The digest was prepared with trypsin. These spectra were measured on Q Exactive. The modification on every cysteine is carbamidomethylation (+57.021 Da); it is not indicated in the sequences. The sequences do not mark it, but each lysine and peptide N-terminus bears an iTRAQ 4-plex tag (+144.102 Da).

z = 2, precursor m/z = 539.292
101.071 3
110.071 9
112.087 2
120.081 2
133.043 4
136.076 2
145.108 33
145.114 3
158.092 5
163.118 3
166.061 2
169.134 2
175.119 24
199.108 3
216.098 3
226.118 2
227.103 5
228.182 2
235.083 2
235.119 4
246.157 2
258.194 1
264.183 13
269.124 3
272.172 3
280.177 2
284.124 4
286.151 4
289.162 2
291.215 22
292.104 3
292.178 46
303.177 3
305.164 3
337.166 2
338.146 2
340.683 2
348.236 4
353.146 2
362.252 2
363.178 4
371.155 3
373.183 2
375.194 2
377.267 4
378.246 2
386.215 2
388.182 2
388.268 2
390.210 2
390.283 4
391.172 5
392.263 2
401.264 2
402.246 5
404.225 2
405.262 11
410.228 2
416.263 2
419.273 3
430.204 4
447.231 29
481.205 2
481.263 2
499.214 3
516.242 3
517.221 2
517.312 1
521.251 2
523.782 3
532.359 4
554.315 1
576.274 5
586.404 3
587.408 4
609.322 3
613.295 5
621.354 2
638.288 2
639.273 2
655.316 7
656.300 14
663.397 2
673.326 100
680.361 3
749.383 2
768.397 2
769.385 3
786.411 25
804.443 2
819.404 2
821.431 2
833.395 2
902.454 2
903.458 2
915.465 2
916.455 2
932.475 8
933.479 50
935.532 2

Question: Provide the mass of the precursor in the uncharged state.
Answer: Applying (m/z − 1.00728) × 2 yields 1076.569 Da.

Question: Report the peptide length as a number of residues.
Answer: 8 residues.

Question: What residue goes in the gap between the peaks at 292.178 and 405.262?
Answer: The residue matching the gap of 113.084 is leucine or isoleucine (L/I), residue mass 113.084.

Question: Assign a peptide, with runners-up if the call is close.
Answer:
1. FIPEGSQR (secure)

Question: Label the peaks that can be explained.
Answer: Imm-Q 101.071; Imm-R-NH3 112.087; Imm-F 120.081; intact tag 145.108; y1-NH3 158.092; y1 175.119; internal-PE-CO 199.108; internal-SQ 216.098; internal-PE 227.103; a1 264.183; internal-PEG 284.124; y2-NH3 286.151; b1 292.178; y2 303.177; y6^2+ 337.166; internal-PEGS 371.155; y3-NH3 373.183; a2 377.267; y3 390.210; b2 405.262; y4-NH3 430.204; y4 447.231; internal-PEGSQ 499.214; y5 576.274; y6-H2O 655.316; y6-NH3 656.300; y6 673.326; y7-H2O 768.397; y7-NH3 769.385; y7 786.411

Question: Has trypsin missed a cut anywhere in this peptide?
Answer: None.

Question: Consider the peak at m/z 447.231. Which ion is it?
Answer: m/z 447.231, ion y4, the last 4 residues (GSQR), charge 1+.